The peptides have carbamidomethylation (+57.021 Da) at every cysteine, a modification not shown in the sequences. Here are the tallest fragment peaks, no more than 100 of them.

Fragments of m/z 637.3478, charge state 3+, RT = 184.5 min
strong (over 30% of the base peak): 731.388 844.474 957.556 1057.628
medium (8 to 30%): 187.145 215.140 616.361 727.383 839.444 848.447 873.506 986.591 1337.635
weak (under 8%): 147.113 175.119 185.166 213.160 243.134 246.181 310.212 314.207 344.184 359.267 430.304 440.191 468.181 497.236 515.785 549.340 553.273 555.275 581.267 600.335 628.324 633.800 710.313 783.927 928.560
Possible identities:
1. TLELTDNHISGGLEALVK [98%]
Modified residues: none; Formula: C83H140N22O29; Calculated monoisotopic mass: 1909.0157 Da; Mass error: +3.1 ppm; Protein: Inhibitor-1 of protein phosphatase type 2A (BN1205_019260, B6KDA4); Species: Toxoplasma gondii; Observed mass: 1909.022 Da
What each peak is: 147.11 (y1) | 187.15 (a2) | 215.14 (b2) | 246.18 (y2) | 344.18 (b3) | 359.27 (y3) | 430.30 (y4) | 468.18 (internal TDNH) | 727.38 (y14++) | 783.93 (y15++) | 839.44 (y16-H2O++) | 848.45 (y16++) | 873.51 (y9) | 986.59 (y10)

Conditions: Species in the dataset: Homo sapiens and Toxoplasma gondii RH. Conditions of this sample: strain: RH AP2XII-1 mAID / AP2XI-2 mAID; material: infected human foreskin fibroblast cells; genotype: AP2XII-1 and AP2XI-2 conditional double knockdown (auxin-inducible degron); treatment: indole-3-acetic acid (AP2 depletion); time: 48 h; medium: DMEM with 10% fetal bovine serum. The protease used was trypsin. Measurements were performed with Q Exactive HF as the instrument.